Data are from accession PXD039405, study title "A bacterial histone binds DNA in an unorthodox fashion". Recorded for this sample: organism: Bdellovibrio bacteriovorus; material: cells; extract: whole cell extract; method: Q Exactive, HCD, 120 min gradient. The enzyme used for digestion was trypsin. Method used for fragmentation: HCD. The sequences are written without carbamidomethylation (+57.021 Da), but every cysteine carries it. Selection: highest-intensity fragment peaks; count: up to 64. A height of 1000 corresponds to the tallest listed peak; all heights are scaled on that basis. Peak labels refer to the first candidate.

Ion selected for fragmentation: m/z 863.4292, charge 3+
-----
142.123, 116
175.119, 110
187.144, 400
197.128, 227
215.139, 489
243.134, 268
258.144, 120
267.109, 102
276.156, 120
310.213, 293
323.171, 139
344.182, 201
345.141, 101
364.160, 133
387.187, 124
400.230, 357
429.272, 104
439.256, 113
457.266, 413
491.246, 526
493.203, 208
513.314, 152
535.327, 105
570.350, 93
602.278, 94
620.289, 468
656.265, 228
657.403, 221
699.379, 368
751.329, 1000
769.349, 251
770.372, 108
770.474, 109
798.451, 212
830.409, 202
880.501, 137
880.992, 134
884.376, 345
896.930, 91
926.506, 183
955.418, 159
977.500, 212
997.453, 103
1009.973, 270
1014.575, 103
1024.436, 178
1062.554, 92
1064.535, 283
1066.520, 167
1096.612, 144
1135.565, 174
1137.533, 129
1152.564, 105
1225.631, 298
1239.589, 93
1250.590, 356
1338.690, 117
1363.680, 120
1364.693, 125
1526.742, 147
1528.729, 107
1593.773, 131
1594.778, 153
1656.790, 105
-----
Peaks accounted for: 276.156 = y2 +EK, 491.246 = y4 +SQ, 620.289 = y5 +E, 751.329 = y6 +M, 977.500 = y8 +LL, 1064.535 = y9 +S, 1135.565 = y10 +A, 1250.590 = y11 +D, 1363.680 = y12 +I, 1526.742 = y13 +Y, 896.930 = y15(2+) +HE, 1009.973 = y17(2+) +PE, 1066.520 = y18(2+) +I, 215.139 = b2 +LT, 457.266 = b4 +LE, 570.350 = b5 +I, 1062.554 = b9, 1338.690 = b11 +YI, 258.144 = y2-H2O, 387.187 = y3-NH3, 602.278 = y5-H2O, 197.128 = b2-H2O, 310.213 = b3-H2O, 439.256 = b4-H2O, 1593.773 = b14-H2O, 187.144 = a2, 429.272 = a4, 243.134 = int. LE, 267.109 = int. EH, 344.182 = int. TLE, 345.141 = int. ESQ, 364.160 = int. PEH, 493.203 = int. PEHE, 656.265 = int. PEHEY, 769.349 = int. PEHEYI, 1364.693 = y12 isotope, 1594.778 = b14-H2O isotope
Interpretation: LTLEIPEHEYIDASLLMESQEK (confident, 99%)
Mods: none | Explained intensity: 65% | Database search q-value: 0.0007 | Source protein: DUF2007 domain-containing protein (Bd2782, Q6MJJ5) | Position in protein: 55-76 | Precursor neutral mass: 2587.266 Da | Order taken from the database: L1-T2, L3-E4, P6-E7, H8-E9, S19-Q20, E21-K22